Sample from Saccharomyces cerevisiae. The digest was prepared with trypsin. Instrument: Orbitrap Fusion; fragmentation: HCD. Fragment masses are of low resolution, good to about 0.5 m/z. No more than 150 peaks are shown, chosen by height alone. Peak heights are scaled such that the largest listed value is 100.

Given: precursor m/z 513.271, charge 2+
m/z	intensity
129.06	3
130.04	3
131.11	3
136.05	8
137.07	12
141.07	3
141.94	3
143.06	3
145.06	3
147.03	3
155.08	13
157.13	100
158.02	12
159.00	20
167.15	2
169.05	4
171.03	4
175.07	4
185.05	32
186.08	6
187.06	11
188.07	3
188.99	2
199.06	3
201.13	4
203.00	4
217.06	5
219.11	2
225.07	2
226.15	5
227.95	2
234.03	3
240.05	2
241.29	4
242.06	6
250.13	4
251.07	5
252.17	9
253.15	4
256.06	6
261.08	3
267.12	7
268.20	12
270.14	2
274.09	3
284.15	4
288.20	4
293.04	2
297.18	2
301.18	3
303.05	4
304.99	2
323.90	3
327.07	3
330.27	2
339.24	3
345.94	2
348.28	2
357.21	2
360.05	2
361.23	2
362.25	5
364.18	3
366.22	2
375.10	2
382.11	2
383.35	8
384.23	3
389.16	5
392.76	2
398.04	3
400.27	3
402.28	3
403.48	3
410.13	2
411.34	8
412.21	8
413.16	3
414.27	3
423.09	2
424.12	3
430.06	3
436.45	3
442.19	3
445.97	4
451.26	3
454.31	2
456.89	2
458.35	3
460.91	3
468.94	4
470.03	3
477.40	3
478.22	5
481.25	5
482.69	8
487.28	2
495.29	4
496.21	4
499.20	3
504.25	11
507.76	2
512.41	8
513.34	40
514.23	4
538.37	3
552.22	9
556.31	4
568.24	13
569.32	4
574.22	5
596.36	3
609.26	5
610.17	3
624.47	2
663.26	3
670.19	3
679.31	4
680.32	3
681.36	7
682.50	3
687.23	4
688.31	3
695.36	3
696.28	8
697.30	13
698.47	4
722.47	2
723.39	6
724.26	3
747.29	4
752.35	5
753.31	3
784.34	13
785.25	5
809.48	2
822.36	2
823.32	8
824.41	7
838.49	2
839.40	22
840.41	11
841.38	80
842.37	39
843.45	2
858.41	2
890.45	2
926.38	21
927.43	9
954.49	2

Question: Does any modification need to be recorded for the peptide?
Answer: Yes, it has a heavy SILAC label on K10.

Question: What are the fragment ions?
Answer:
mz,ion
155.08,y_1 +K(+8)
268.20,y_2 +I
568.24,y_5 +GQD
697.30,y_6 +E
784.34,y_7 +S
841.38,y_8 +G
954.49,y_9 +L
185.05,b_2 +AL
242.06,b_3 +G
137.07,y_1-H2O
679.31,y_6-H2O
823.32,y_8-H2O
157.13,a_2
301.18,a_4
504.25,parent-H2O++
569.32,y_5 isotope
698.47,y_6 isotope
785.25,y_7 isotope
842.37,y_8 isotope

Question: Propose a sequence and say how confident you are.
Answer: ALGSEGQDIK(+8)
Confidence: 0.99

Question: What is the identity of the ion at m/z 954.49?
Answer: Identity of m/z 954.49: y_9 - the last 9 residues (LGSEGQDIK), charge 1+.